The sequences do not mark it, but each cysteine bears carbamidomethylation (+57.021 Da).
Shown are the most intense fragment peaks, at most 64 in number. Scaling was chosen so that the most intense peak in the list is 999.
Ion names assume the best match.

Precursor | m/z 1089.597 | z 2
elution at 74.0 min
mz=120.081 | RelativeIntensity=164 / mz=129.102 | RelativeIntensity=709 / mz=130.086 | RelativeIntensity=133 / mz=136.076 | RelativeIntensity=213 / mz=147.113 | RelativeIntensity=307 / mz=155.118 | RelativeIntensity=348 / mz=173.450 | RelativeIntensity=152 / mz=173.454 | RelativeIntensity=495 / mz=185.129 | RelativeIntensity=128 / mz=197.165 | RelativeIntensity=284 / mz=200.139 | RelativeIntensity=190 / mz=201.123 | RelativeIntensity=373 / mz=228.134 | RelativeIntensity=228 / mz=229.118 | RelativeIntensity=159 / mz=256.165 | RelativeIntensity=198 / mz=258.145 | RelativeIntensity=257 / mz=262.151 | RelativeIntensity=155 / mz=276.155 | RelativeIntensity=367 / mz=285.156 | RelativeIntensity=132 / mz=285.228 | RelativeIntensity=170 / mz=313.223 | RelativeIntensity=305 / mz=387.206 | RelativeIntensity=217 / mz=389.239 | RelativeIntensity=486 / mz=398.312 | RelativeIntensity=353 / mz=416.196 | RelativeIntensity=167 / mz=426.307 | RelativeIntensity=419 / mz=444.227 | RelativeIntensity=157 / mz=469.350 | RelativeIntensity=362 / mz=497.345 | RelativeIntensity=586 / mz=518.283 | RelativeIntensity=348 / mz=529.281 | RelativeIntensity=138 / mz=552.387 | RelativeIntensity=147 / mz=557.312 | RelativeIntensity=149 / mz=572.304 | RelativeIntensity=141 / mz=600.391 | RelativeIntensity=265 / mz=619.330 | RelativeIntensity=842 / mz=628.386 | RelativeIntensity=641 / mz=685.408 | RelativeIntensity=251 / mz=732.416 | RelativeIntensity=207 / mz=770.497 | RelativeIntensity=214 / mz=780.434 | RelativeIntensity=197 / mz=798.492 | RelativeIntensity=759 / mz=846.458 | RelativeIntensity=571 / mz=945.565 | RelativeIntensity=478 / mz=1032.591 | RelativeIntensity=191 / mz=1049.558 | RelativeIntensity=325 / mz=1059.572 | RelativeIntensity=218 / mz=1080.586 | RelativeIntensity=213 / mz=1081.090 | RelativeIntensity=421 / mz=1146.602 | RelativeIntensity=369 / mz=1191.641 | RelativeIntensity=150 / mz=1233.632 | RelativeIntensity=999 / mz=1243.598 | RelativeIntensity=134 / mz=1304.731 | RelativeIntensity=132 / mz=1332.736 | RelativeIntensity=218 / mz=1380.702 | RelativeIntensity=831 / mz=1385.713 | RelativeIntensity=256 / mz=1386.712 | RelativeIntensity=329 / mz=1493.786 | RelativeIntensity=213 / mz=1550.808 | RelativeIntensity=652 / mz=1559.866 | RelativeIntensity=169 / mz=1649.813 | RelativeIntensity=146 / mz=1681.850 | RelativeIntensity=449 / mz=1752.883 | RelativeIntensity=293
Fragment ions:
y_1 +K 147.113
y_2 +E 276.155
y_3 +I 389.239
y_4 +E 518.283
y_5 +T 619.330
y_6 +I 732.416
y_7 +N 846.458
y_9 +NV 1059.572
y_10 +S 1146.602
y_11 +S 1233.632
y_12 +F 1380.702
y_13 +L 1493.786
y_14 +G 1550.808
y_15 +M 1681.850
y_16 +A 1752.883
b_3 +KIA 313.223
b_4 +L 426.307
b_5 +A 497.345
b_6 +M 628.386
b_7 +G 685.408
b_8 +L 798.492
b_9 +F 945.565
b_10 +S 1032.591
b_13 +SNV 1332.736
b_15 +NI 1559.866
b_15++ 780.434
y_1-H2O 129.102
y_1-NH3 130.086
y_2-H2O 258.145
a_3 285.228
a_4 398.312
a_5 469.350
a_6 600.391
a_8 770.497
precursor-H2O++ 1080.586
precursor-NH3++ 1081.090
internal-IA 185.129
internal-NI-CO 200.139
internal-NI 228.134
internal-ALA 256.165
internal-ALAM 387.206
imm. F 120.081
Call: KIALAMGLFSSNVNITEIEK (high)
Modifications: none; Chemical formula: C97H164N24O30S; Share of listed intensity explained: 77%; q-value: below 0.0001; Taxon: Sulfurospirillum multivorans; Measured neutral mass: 2177.179 Da

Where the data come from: Species listed for the study: Sulfurospirillum multivorans and Sulfurospirillum cavolei NBRC 109482. The protease here was trypsin. Instrument: Orbitrap Fusion, HCD.